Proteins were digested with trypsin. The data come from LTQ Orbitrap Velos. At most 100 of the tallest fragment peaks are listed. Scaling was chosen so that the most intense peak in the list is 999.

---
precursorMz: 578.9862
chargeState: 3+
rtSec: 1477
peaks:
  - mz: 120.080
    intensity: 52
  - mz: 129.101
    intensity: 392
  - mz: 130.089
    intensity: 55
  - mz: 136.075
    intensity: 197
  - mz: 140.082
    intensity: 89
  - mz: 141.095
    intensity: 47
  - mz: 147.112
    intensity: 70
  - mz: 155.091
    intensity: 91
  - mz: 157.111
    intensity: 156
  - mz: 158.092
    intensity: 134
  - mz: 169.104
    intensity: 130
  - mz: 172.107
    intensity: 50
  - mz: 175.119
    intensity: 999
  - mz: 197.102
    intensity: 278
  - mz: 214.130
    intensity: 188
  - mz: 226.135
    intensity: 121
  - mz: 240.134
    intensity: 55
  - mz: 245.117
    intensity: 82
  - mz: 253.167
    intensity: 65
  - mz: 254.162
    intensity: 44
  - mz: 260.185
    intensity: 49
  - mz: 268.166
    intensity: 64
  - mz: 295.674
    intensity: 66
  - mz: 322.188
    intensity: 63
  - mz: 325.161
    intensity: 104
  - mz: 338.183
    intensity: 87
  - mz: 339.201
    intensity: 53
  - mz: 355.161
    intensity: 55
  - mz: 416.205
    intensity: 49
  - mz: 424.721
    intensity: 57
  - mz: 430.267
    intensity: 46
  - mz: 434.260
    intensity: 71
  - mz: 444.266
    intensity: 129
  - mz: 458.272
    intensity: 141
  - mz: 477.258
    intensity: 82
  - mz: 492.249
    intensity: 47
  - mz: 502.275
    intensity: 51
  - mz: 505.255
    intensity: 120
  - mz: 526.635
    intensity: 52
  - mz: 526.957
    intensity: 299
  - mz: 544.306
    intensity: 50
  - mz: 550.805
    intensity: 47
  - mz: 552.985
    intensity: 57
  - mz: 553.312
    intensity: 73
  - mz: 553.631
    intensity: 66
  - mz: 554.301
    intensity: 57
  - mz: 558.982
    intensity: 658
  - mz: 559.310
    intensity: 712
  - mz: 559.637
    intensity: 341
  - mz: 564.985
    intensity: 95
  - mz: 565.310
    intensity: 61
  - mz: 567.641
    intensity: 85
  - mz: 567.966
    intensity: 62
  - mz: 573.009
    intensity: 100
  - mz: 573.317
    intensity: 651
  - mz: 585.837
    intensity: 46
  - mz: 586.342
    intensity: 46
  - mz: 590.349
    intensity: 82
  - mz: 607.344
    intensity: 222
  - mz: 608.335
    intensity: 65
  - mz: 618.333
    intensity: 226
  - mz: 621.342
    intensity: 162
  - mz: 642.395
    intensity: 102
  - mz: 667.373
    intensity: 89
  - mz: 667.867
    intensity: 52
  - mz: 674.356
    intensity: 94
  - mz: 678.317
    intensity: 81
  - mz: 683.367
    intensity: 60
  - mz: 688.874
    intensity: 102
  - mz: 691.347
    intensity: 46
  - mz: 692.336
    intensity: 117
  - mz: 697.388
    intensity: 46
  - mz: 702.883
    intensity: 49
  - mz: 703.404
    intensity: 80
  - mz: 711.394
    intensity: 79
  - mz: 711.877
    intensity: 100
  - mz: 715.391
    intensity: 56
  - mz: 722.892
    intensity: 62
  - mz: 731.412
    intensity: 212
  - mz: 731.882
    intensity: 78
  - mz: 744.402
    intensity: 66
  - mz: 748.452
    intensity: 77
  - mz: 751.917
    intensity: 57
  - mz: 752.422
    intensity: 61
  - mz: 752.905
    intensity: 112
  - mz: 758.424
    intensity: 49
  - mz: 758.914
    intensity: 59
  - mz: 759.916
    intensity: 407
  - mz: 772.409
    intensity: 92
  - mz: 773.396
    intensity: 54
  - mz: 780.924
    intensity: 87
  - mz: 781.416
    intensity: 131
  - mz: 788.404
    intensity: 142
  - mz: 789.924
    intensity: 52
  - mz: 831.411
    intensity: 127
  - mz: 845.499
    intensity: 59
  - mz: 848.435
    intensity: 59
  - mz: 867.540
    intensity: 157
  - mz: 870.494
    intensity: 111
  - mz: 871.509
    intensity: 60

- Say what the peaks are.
  175.119	y1 +R
848.435	y6
424.721	y6++
559.310	y8++ +LR
697.388	y10++ +YL
214.130	b2 +GR
505.255	b4 +QY
618.333	b5 +L
731.412	b6 +L
444.266	b7++ +R
621.342	b10++ +PQE
702.883	b11++ +Y
780.924	b12++ +R
158.092	y1-NH3
477.258	y3-NH3
831.411	y6-NH3
416.205	y6-NH3++
550.805	y8-NH3++
607.344	y9-NH3++
688.874	y10-NH3++
752.422	y11-H2O++
752.905	y11-NH3++
197.102	b2-NH3
325.161	b3-NH3
870.494	b7-NH3
772.409	b12-NH3++
573.317	prec-NH3+++
254.162	internal-RP
355.161	internal-PQE
136.075	imm(Y)

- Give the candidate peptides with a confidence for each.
  GRQYLLRPQEYRR
Confidence in the match: 99%
Could also be: none

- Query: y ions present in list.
  y1, y6, y8 and y10.

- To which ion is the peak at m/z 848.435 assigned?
  For m/z 848.435, the assignment is y6: the last 6 residues (PQEYRR), charge 1+.

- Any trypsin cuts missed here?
  Cleavage was missed after R2 and R12, for a total of 2.

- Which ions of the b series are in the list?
  b2, b4, b5, b6, b7, b10, b11 and b12.